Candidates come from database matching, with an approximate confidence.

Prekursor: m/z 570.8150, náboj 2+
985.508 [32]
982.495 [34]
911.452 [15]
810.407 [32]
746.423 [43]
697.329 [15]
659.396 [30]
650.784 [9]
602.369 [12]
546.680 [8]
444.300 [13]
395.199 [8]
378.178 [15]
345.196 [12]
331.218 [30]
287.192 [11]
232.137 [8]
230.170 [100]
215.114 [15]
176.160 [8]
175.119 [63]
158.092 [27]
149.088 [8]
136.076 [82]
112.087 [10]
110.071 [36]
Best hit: (tmt)-TIGTGSYGR
Conf.: firm
Other possibilities: nothing close
Modifications: a TMT 6/10/11-plex tag on the N-terminus
Molecular formula: C46[13C]4H82N13[15N]O16
Error: +1.5 ppm
Backbone bonds with an ion: 7 of 8
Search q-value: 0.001
From protein: Serine/threonine-protein kinase Nek2 (NEK2, P51955)
Organism: Homo sapiens
Termini: one end was not made by the enzyme
Explained peaks:
112.09	Imm-R-NH3
136.08	Imm-Y
158.09	y1-NH3
175.12	y1
215.11	y2-NH3
230.17	whole tag
232.14	y2
331.22	b1
378.18	y3-NH3
395.20	y3
444.30	b2
602.37	b4
659.40	b5
697.33	y7
746.42	b6
810.41	y8

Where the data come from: Organism(s): Homo sapiens. The sample: material: lysate mix of HEK293, K-562, HepG2 cells and placenta; method: kinobeads pull-down, TMT labelled. The digesting enzyme was trypsin.